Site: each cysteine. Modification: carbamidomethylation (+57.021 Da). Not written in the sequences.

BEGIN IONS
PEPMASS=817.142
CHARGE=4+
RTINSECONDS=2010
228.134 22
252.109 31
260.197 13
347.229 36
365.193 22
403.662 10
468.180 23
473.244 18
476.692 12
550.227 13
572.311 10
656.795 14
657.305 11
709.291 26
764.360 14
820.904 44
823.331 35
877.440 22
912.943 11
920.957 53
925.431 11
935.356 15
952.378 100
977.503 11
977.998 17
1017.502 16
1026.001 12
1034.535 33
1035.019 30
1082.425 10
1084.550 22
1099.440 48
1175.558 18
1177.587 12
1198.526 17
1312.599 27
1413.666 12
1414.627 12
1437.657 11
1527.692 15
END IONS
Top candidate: NHIDDNNEFVNLSILNTHDQEDNNISIK (99%)
Modifications: none
Elemental formula: C137H213N41O52
Monoisotopic mass: 3264.5283 Da
Bonds covered: 17 of 27
Neutral mass: 3264.539 Da
Annotation:
228.134  internal NL
252.109  b2
260.197  y2
347.229  y3
365.193  b3
403.662  b7-NH3^2
468.180  b8-NH3^2
476.692  b8^2
550.227  b9^2
709.291  b6
764.360  y13^2
820.904  y14^2
823.331  b7
877.440  y15^2
920.957  y16^2
935.356  b8-NH3
952.378  b8
977.503  y17^2
977.998  y17^2 M+1
1026.001  y18-NH3^2
1034.535  y18^2
1082.425  b9-NH3
1099.440  b9
1175.558  y10
1198.526  b10
1312.599  y11
1413.666  y12
1527.692  y13

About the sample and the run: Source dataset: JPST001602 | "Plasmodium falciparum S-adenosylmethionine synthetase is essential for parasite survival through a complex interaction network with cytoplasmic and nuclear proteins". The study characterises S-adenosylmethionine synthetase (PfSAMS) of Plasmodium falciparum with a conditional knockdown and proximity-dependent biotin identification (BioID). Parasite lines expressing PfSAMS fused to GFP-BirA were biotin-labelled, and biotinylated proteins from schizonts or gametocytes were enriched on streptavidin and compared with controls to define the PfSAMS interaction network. For digestion, trypsin was used. Fragmentation used: HCD.